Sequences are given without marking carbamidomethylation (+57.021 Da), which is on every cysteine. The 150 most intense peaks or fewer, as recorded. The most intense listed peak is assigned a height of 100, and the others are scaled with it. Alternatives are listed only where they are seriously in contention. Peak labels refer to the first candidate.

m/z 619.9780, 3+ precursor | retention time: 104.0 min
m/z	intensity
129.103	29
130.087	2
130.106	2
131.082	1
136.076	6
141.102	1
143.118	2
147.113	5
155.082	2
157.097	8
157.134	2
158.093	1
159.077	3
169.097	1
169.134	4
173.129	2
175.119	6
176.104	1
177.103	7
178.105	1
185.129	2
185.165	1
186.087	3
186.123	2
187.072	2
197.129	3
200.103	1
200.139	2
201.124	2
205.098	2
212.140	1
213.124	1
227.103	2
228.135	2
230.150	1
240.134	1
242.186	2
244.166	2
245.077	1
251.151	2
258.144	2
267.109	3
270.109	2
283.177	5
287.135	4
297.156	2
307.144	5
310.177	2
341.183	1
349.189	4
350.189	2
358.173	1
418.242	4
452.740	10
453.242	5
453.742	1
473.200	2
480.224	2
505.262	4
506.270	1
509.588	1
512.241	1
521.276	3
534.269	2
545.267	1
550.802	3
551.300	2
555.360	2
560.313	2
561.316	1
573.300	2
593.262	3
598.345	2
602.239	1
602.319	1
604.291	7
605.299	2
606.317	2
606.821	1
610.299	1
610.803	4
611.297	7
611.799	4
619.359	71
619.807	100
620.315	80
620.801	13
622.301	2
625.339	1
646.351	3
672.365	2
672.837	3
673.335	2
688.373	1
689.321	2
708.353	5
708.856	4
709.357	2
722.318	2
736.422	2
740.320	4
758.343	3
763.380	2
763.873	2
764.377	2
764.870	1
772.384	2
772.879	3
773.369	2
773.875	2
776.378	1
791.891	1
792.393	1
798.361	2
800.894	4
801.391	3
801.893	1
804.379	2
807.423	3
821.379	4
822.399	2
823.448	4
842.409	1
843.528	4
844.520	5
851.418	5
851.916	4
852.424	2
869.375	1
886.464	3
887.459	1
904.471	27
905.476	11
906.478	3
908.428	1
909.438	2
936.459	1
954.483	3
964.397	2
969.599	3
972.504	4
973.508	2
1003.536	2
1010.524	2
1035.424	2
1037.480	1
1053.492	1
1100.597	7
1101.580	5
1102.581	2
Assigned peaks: y1 +K 147.113, y2 +C 307.144, y4 +W(+15.99)I 622.301, y6 +GK 807.423, y7 +P 904.471, y7(2+) 452.740, y8 +V 1003.536, y9 +P 1100.597, y9(2+) 550.802, y11(2+) +DE 672.837, y12(2+) +A 708.353, y13(2+) +Q 772.384, y14(2+) +G 800.894, y14(3+) 534.269, y15(2+) +T 851.418, b2 +GV 157.097, b3 +T 258.144, y1-NH3 130.087, y4-H2O 604.291, y10-H2O(2+) 606.317, y13-H2O(2+) 763.380, y14-H2O(2+) 791.891, y15-H2O(2+) 842.409, b3-H2O 240.134, b4-H2O 297.156, b8-H2O 740.320, b13-NH3(2+) 610.299, a2 129.103, a3 230.150, int(TG-CO) 131.082, int(PG) 155.082, int(GQ-CO) 158.093, int(TG) 159.077, int(PV-CO) 169.134, int(VT-CO) 173.129, int(GQ) 186.087, int(GK) 186.123, int(AD) 187.072, int(PV) 197.129, int(QA) 200.103, int(VT) 201.124, int(EP) 227.103, int(DE) 245.077, int(PGK) 283.177, int(TGQ) 287.135, int(TGQA) 358.173, a2 13C 130.106, y7(2+) 13C 453.242, y7(2+) 13C2 453.742, y9(2+) 13C 551.300, y4-H2O 13C 605.299, y10-H2O(2+) 13C 606.821, y11(2+) 13C 673.335, y12(2+) 13C 708.856, y12(2+) 13C2 709.357, y13(2+) 13C 772.879, y14-H2O(2+) 13C 792.393, y14(2+) 13C 801.391, y14(2+) 13C2 801.893, y15(2+) 13C 851.916, y15(2+) 13C2 852.424, y7 13C 905.476, y7 13C2 906.478
Candidate: GVTGQADEPVPGKW(+15.99)ICK (70%)

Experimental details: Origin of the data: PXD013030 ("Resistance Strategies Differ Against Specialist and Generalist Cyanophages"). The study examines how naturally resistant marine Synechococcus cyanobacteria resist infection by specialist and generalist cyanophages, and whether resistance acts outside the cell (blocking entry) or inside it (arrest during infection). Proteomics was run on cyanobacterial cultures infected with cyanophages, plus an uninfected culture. Proteolytic enzyme: trypsin. MS/MS on Q Exactive, fragmentation by HCD.